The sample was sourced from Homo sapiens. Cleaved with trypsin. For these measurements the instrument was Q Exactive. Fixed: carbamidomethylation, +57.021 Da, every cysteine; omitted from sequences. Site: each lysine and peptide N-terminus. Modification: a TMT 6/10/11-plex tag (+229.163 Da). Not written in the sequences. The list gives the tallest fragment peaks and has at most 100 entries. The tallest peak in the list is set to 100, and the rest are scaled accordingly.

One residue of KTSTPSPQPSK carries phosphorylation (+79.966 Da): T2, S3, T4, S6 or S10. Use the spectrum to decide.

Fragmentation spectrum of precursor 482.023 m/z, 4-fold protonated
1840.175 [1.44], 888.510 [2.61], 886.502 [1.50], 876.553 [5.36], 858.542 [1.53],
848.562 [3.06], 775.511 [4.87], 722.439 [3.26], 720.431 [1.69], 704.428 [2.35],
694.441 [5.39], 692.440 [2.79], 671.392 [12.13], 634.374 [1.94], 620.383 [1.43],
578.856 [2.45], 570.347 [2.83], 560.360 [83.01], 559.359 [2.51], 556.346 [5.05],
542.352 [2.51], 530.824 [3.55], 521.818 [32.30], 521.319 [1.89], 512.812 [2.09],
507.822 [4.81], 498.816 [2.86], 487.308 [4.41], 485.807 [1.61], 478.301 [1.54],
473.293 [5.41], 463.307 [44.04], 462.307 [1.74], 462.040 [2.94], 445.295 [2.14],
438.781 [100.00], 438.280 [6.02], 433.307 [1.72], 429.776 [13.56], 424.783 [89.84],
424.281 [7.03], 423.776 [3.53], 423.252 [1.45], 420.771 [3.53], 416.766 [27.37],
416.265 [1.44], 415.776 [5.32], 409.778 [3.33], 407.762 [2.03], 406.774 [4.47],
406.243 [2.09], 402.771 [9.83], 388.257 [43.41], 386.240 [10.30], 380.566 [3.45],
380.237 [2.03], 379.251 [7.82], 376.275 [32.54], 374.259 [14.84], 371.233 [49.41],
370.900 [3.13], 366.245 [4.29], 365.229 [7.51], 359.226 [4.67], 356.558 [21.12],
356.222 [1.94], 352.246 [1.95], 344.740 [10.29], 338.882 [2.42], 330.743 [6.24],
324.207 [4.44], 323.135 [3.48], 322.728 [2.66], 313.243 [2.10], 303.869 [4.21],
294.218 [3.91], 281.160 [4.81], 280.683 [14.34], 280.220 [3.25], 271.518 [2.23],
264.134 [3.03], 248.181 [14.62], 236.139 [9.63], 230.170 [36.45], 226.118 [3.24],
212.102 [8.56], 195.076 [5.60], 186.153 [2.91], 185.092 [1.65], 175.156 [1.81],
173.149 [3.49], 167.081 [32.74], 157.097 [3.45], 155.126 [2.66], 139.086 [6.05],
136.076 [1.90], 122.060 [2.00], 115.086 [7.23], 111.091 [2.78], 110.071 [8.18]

So it is S6: KTSTPS[+79.9663]PQPSK. Supporting ion data: b(4)^2 at 438.781, b(5)^2 at 487.308 and b(4) at 876.553. Fit: S6, not T4. S6, not S3, is consistent with b(3)^2 at 388.257, b(4)^2 at 438.781 and b(4) at 876.553. The ion evidence from b(2)^2 at 344.740, b(3)^2 at 388.257 and b(4)^2 at 438.781 matches a modified S6 and not a modification on T2.

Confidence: 0.95
Matched peaks: 157.097 internal PS-CO, 167.081 internal PS-H2O, 185.092 internal PS, 226.118 internal PQ, 230.170 cleaved tag, 280.683 y(3)^2, 294.218 b(1)^2, 344.740 b(2)^2, 376.275 y(1), 379.251 b(3)-H2O^2, 388.257 b(3)^2, 429.776 b(4)-H2O^2, 438.781 b(4)^2, 445.295 y(2)-H2O, 463.307 y(2), 478.301 b(5)-H2O^2, 487.308 b(5)^2, 521.818 b(6)-H3PO4^2, 542.352 y(3)-H2O, 560.360 y(3), 570.347 b(7)-H3PO4^2, 634.374 b(8)-H3PO4^2, 671.392 y(4)-NH3, 775.511 b(3), 848.562 a(4), 858.542 b(4)-H2O, 876.553 b(4)